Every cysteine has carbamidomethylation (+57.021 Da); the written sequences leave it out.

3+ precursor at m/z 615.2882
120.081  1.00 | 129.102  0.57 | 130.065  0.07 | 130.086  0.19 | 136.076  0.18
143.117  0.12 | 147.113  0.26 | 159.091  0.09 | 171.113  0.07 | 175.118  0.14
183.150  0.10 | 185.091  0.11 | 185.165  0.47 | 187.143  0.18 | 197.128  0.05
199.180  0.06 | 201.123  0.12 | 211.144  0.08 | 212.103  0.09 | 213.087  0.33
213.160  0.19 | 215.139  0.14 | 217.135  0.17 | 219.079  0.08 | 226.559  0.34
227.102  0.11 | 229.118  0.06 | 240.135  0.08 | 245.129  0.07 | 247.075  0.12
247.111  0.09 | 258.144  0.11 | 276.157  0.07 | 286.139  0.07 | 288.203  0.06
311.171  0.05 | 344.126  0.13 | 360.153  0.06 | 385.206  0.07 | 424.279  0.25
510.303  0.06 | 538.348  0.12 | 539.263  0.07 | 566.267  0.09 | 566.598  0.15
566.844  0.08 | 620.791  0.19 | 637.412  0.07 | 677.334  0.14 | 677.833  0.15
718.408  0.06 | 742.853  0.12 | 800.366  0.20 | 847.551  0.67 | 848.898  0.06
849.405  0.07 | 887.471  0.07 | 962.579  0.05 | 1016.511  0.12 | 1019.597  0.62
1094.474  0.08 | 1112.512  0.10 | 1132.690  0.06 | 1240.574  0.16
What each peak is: [(147.113, "y1 +K"), (276.157, "y2 +E"), (1112.512, "y8"), (1240.574, "y10 +GA"), (620.791, "y10 2+"), (677.334, "y11 2+ +L"), (742.853, "y12 2+ +M"), (800.366, "y13 2+ +D"), (848.898, "y14 2+ +P"), (566.267, "y14 3+"), (245.129, "b2 +FP"), (360.153, "b3 +D"), (129.102, "y1-H2O"), (130.086, "y1-NH3"), (258.144, "y2-H2O"), (217.135, "a2"), (344.126, "internal PDM"), (120.081, "F immonium"), (159.091, "W immonium"), (566.598, "y14 3+ M+1"), (677.833, "y11 2+ M+1"), (849.405, "y14 2+ M+1")]
Shortlist:
1. FPDMLGAFDRTWMEK 99%
Mods: none
Molecular formula: C84H122N20O23S2
Calculated monoisotopic mass: 1842.8433 Da
Cleavages seen: 8 of 14
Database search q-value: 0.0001
From protein: Purine nucleoside phosphorylase (Ferpe_0787, H9UBL1)
Residues: 151-165
Organism: Fervidobacterium pennivorans
Observed mass: 1842.843 Da
Order not shown by the fragments: G6-A7, F8-M13

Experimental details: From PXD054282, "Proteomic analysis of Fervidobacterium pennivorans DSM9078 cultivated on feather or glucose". The biological source of the sample is Fervidobacterium pennivorans DSM 9078. The sample: strain: DSM 9078; genome: CP003260. The protease used was trypsin. Tandem mass spectra were obtained on Orbitrap Exploris 480.